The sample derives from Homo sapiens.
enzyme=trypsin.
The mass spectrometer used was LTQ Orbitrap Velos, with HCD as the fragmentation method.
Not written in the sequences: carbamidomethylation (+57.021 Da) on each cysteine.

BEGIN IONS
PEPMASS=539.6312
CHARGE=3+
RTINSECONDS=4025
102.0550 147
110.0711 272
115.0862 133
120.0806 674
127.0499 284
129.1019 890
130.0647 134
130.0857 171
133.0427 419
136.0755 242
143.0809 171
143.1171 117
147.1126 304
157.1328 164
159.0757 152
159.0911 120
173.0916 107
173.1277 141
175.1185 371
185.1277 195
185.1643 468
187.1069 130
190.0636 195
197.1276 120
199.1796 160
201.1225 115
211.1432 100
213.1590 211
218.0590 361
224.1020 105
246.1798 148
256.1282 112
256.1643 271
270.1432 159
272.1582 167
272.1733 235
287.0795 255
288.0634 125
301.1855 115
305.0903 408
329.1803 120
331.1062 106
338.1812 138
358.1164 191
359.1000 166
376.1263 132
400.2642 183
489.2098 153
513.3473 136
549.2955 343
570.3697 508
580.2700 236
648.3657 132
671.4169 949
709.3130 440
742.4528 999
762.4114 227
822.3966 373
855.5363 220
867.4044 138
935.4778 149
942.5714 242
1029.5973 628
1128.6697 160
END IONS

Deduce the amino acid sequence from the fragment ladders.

Given a precursor m/z of 539.6312 and a charge of 3+, the neutral mass equals 1615.872 Da.

From the C-terminus, the y series, with water plus one proton (19.018) as its origin:
y1 175.1185: +156.1007 = R
y2 272.1733: +97.0548 = P
y3 400.2642: +128.0909 = K
y4 513.3473: +113.0831 = L/I
y5 570.3697: +57.0224 = G
y6 671.4169: +101.0472 = T
y7 742.4528: +71.0359 = A
y8 855.5363: +113.0835 = L/I
y9 942.5714: +87.0351 = S
y10 1029.5973: +87.0259 = S
y11 1128.6697: +99.0724 = V
Final y -> MH+: 488.21 = residues left unassigned

In the b series, reading runs from the N-terminus and begins at a proton (1.007):
b2 218.0590: +217.0517 = a gap, perhaps C(+57.02) + G
b3 305.0903: +87.0313 = S
b4 376.1263: +71.0360 = A
b5 489.2098: +113.0835 = L/I

The steps fix (217.0517 Da)SALVSSLATGLKPR, where a mass stands for residues that they leave open. L = Leu or Ile.

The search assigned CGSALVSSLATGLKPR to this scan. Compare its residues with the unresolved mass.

217.0517 Da is C(+57.02)G, whose residues add up to 217.052.
Total: 1615.872 Da calculated, 1615.872 Da from the precursor.

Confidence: almost certain
Fragment matches: 133.04 = a1 | 157.13 = int(AL-CO) | 159.08 = int(SA) | 173.09 = int(AT) | 173.13 = int(SL-CO) | 175.12 = y1 | 185.13 = int(AL) | 185.16 = int(LV-CO) | 187.11 = int(VS) | 190.06 = a2 | 201.12 = int(SL) | 213.16 = int(LV) | 218.06 = b2 | 272.16 = int(SAL) | 272.17 = y2 | 287.08 = b3-H2O | 305.09 = b3 | 329.18 = int(GSAL) | 358.12 = b4-H2O | 376.13 = b4 | 400.26 = y3 | 489.21 = b5 | 513.35 = y4 | 570.37 = y5 | 671.42 = y6 | 742.45 = y7 | 855.54 = y8 | 942.57 = y9 | 1029.60 = y10 | 1128.67 = y11